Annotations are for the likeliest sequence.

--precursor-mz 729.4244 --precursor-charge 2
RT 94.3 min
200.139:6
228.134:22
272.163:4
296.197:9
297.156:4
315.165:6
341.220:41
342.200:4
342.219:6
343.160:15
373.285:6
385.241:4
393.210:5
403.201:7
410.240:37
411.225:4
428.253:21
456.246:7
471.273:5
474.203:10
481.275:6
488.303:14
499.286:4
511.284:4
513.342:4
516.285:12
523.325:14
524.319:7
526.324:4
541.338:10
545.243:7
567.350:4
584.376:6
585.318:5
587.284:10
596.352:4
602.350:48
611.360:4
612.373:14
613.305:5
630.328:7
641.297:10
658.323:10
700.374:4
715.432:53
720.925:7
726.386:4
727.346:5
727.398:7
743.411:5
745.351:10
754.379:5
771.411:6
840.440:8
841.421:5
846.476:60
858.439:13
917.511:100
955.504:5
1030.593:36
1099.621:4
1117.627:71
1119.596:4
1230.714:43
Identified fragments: 200.139 is a_2; 228.134 is b_2; 272.163 is int SLA; 341.220 is b_3; 342.200 is int DLI; 343.160 is int IND; 373.285 is y_3; 403.201 is int SLAM; 410.240 is b_4-18; 411.225 is b_4-17; 428.253 is b_4; 456.246 is int INDL; 474.203 is int MIND; 488.303 is y_4; 513.342 is a_5; 523.325 is b_5-18; 541.338 is b_5; 584.376 is a_6; 585.318 is y_5-17; 602.350 is y_5; 612.373 is b_6; 715.432 is y_6; 726.386 is b_7-17; 743.411 is b_7; 846.476 is y_7; 917.511 is y_8; 1030.593 is y_9; 1099.621 is y_10-18; 1117.627 is y_10; 1230.714 is y_11
Assignment: NILSLAMINDLIK
Conf.: 0.99
Other contenders: none in contention
Mods: none; Precursor mass error: +1.3 ppm; Bond coverage: 9 of 12; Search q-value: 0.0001; Order taken from the database: N1-I2, L11-K13

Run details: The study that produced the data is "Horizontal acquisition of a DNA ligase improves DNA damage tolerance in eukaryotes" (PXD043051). The sample was obtained from Adineta vaga. The sample: material: whole animal soluble protein extract. Proteolytic enzyme: trypsin. The peptides were measured on timsTOF Pro.